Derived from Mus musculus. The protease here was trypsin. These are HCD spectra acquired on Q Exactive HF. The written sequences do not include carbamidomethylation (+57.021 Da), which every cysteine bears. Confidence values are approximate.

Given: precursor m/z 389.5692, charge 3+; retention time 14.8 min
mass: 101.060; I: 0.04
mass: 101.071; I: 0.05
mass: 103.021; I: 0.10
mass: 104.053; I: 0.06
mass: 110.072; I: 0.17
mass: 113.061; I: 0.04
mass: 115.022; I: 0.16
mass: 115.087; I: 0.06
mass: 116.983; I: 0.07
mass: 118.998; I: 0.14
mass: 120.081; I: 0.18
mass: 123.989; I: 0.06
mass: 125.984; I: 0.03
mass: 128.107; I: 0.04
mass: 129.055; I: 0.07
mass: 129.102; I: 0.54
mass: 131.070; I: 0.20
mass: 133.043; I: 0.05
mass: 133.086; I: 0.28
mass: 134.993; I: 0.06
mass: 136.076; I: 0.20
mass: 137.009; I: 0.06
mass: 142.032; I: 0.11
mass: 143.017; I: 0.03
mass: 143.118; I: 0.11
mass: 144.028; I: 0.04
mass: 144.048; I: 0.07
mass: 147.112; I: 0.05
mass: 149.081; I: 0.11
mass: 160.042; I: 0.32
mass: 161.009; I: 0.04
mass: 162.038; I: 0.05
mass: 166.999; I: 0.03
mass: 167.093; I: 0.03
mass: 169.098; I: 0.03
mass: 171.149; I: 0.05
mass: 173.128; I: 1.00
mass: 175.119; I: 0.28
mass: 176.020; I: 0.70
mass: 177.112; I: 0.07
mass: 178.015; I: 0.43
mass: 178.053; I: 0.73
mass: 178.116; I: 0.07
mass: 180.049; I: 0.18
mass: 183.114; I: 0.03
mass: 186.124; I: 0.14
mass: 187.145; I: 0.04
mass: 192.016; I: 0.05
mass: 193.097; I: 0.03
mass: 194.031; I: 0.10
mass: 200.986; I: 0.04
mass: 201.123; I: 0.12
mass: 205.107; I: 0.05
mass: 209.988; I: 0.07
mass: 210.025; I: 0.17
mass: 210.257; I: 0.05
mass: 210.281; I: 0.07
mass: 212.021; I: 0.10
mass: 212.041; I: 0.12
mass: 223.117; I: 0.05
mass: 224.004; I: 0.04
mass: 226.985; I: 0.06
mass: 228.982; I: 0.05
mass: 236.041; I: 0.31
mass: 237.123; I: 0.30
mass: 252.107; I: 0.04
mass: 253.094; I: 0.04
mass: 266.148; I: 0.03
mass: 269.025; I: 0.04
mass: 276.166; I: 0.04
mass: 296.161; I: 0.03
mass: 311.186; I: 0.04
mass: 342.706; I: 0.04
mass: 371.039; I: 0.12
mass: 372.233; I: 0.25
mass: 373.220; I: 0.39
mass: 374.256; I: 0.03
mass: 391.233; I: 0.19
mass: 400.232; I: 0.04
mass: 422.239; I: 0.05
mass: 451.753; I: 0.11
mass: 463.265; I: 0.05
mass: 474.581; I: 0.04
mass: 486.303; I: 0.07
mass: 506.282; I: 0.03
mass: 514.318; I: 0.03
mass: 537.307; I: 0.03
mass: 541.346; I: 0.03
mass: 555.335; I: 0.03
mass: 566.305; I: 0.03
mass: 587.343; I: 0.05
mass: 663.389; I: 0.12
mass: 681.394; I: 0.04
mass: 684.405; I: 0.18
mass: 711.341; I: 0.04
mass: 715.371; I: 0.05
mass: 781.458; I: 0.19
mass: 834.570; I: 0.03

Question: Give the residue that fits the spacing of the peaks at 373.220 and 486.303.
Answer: The two peaks differ by 113.083; this matches leucine or isoleucine (L/I), residue mass 113.084.

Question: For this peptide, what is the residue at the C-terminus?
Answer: R = arginine.

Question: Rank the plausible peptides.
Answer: SLGKPPTLPTR (confidence 99%)

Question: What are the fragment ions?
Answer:
175.119,y1
276.166,y2
373.220,y3
486.303,y4
684.405,y6
342.706,y6++
781.458,y7
391.233,y7++
201.123,b2
681.394,b7
183.114,b2-H2O
663.389,b7-H2O
173.128,a2
296.161,internal PPT